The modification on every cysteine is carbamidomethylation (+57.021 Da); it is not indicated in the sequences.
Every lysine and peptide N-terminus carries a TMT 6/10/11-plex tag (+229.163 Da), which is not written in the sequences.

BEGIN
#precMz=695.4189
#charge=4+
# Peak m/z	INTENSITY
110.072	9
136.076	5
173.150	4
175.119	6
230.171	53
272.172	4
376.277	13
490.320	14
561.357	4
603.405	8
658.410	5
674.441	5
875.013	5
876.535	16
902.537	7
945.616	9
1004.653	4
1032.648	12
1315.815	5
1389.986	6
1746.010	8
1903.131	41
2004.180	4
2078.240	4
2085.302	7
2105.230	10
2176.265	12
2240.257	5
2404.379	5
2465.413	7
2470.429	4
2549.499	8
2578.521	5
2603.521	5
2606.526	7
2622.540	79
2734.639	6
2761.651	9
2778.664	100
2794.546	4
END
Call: SGTLKSPPKGFDTTAINK, fairly high, 90%
Modifications: only the fixed ones | Error: +0.1 ppm | Backbone bonds with an ion: 8 of 17 | Protein: Rho guanine nucleotide exchange factor 7 (ARHGEF7, Q14155) | Residues: 252-269 | Organism: Homo sapiens
Peak assignments:
y1: 376.277
y2: 490.320
y3: 603.405
y4: 674.441
y6: 876.535
b5: 945.616
b6: 1032.648
b12: 1903.131
b13: 2004.180
b14: 2105.230
b15: 2176.265
a6: 1004.653
prec: 2778.664
cleaved tag: 230.171

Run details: Sample species: Homo sapiens. Recorded for this sample: strain: iPSC line with NKX2-1 GFP and SFTPC tdTomato reporters; material: iPSC-derived alveolar epithelial type 2 cells; genotype: doxycycline-inducible KRAS G12D in AAVS1; extract: whole proteome; tmt mix: doxycycline vs vehicle. The peptides result from digestion with trypsin. Recorded on Q Exactive HF-X. Where isotope peaks gave a fragment's charge, it was converted to its singly charged m/z.